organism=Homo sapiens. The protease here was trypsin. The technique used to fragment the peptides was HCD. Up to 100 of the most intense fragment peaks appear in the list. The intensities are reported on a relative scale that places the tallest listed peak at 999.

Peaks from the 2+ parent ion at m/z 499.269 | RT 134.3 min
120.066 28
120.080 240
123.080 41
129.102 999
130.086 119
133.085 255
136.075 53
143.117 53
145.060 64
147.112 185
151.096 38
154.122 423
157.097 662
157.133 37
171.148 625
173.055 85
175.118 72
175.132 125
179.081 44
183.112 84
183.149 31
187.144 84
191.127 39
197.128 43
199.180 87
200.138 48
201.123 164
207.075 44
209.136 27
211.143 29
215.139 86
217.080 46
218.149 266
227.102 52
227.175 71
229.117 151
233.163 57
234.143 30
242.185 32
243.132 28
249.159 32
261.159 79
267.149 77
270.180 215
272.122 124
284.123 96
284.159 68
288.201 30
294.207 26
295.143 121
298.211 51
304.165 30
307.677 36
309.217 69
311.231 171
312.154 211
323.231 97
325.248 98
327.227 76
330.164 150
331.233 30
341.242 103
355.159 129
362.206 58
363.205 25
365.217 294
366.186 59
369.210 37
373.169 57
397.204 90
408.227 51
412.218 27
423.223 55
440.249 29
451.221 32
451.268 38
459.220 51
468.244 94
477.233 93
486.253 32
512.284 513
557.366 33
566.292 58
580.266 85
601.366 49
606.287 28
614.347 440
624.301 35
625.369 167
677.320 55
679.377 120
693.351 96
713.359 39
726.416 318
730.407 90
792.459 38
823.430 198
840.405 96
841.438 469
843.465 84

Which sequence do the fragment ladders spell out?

The precursor has m/z 499.269 and charge 2+, which gives a neutral mass of 996.523 Da.

We read the y series from the C-terminus, starting from water plus a proton (19.018):
y1 147.112: +128.094 = K
y2 218.149: +71.037 = A
y3 365.217: +147.068 = F
y4 512.284: +147.067 = F
y5 625.369: +113.085 = L/I
y6 726.416: +101.047 = T
y7 841.438: +115.022 = D
Gap between the last y ion and the whole peptide (MH+): 156.09 = a gap that could be R, or G + V

Reading the b ions from the N-terminus, with a proton (1.007) as the start:
b? 157.097: +156.090 = a gap that could be R, or G + V
b? 272.122: +115.025 = D
b? 373.169: +101.047 = T
b? 486.253: +113.084 = L/I

Sequence with mass gaps: (156.090 Da)DTLFFAK. Read L as L or I.

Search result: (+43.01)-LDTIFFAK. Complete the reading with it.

Gap 156.090 -> (+43.01)-L (156.090)
The whole peptide comes to 996.528 Da, against 996.523 measured.

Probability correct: 99%
Annotated peaks: 147.11 -> y1 | 218.15 -> y2 | 365.22 -> y3 | 512.28 -> y4 | 625.37 -> y5 | 726.42 -> y6 | 841.44 -> y7 | 157.10 -> b1 | 272.12 -> b2 | 373.17 -> b3 | 486.25 -> b4 | 130.09 -> y1-NH3 | 200.14 -> y2-H2O | 201.12 -> y2-NH3 | 823.43 -> y7-H2O | 412.22 -> y7-H2O(2+) | 355.16 -> b3-H2O | 468.24 -> b4-H2O | 129.10 -> a1 | 187.14 -> TI-CO internal | 197.13 -> TI-H2O internal | 215.14 -> TI internal | 217.08 -> DT internal | 233.16 -> IF-CO internal | 261.16 -> IF internal | 267.15 -> FF-CO internal | 295.14 -> FF internal | 312.15 -> DTI-H2O internal | 330.16 -> DTI internal | 362.21 -> TIF internal | 408.23 -> IFF internal | 477.23 -> DTIF internal | 120.08 -> Imm-F